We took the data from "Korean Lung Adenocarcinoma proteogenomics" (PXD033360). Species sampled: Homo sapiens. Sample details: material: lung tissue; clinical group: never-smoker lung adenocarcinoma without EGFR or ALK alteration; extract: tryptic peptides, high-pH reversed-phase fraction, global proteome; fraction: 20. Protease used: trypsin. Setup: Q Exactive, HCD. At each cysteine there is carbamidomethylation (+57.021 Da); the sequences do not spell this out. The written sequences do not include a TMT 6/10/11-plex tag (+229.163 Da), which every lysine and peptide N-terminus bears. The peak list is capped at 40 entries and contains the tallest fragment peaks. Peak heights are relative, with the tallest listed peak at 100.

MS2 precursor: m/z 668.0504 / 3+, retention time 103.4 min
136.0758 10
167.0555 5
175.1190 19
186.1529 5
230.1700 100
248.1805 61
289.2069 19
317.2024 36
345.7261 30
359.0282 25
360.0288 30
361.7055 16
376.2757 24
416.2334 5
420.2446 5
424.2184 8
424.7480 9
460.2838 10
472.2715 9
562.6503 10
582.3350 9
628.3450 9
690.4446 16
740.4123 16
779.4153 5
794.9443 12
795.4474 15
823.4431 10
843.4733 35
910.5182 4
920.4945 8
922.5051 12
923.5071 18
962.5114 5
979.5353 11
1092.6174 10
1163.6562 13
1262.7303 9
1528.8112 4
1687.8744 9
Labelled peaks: 376.2757: y1, 690.4446: y4, 345.7261: y4++, 979.5353: y7, 1092.6174: y8, 1163.6562: y9, 582.3350: y9++, 1262.7303: y10, 794.9443: y13++, 843.4733: y14++, 562.6503: y14+++, 317.2024: b1, 740.4123: b5, 910.5182: b7, 962.5114: y7-NH3, 289.2069: a1, 424.2184: internal PPTQ, 230.1700: tag ion, 795.4474: y13++ M+1
Assignment: SPPTQVAISSDSARK, 0.99
Elemental formula: C80[13C]8H150N22[15N]2O28
Bond coverage: 8 of 14
From protein: Coiled-coil domain-containing protein 9B (CCDC9B, Q6ZUT6)
Species: Homo sapiens
Measured neutral mass: 2001.129 Da
Stretches of unproven order: P3-Q5, S9-D11, S12-R14